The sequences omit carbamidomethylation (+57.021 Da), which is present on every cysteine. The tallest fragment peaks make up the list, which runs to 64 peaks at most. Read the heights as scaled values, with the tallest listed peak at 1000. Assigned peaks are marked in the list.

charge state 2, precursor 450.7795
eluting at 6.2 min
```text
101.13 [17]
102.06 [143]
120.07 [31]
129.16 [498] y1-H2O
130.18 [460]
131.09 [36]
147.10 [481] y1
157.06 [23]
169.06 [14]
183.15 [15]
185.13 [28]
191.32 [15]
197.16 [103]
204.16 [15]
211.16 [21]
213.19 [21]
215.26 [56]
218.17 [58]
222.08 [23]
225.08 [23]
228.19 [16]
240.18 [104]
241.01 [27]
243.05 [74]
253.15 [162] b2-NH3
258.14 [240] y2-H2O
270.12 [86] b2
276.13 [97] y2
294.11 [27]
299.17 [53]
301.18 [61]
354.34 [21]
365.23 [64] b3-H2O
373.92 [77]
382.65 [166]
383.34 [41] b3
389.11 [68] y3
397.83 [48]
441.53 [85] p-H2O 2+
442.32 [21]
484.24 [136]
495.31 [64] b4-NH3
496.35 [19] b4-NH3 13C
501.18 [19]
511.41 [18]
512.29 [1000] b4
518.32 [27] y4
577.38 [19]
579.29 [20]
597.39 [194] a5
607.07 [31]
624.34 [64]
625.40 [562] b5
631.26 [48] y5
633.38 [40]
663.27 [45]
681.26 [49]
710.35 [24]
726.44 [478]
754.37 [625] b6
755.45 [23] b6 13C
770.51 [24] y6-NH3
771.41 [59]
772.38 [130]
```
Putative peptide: LRLELEK (tentative, 60%); or LRIEIEK (tentative, 40%)
Precursor neutral mass: 899.544 Da

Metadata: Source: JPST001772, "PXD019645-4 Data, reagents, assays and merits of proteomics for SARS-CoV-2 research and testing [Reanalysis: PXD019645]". Spectral libraries for DIA and PRM assays of viral proteins were also generated. Digestion was done with trypsin. Tandem mass spectra were obtained on Orbitrap Fusion Lumos. Fragment tolerance: 0.5 m/z.